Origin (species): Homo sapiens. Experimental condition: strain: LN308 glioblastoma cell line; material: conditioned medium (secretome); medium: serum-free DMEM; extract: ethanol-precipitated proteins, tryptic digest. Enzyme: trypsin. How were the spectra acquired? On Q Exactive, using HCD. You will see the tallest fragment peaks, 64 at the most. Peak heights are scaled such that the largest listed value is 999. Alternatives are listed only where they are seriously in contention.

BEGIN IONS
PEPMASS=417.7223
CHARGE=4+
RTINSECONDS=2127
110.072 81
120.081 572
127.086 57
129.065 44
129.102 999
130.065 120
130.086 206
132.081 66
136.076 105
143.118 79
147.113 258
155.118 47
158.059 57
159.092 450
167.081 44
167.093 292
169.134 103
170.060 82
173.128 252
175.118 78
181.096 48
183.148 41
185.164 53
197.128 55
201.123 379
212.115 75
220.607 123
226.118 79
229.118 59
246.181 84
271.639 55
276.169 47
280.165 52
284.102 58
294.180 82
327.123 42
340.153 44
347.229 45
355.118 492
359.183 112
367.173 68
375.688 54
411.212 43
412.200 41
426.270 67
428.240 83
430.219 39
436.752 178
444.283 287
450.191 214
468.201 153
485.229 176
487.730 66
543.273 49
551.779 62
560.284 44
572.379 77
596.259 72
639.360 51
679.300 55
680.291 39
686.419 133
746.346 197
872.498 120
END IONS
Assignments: {"110.072": "imm(H)", "129.102": "y1-H2O", "130.086": "y1-NH3", "147.113": "y1", "159.092": "imm(W)", "167.093": "a1", "173.128": "TV-CO internal", "201.123": "TV internal", "246.181": "y2", "327.123": "a2", "340.153": "b5-H2O(2+)", "347.229": "y3", "355.118": "b2", "426.270": "y4-H2O", "428.240": "y7-NH3(2+)", "436.752": "y7(2+)", "444.283": "y4", "450.191": "b3-H2O", "468.201": "b3", "572.379": "y5", "596.259": "b4", "679.300": "b5-H2O", "686.419": "y6", "872.498": "y7"}
Possible peptides:
1. (cam)-HC(cam)LQTVWNKPTVK | tentative, 50%
2. H(cam)C(cam)LQTVWNKPTVK | speculative, 35%
The doubt is over which residue is modified.
Protein match: Prosaposin (PSAP, P07602); Protein positions: 47-59; Measured neutral mass: 1666.860 Da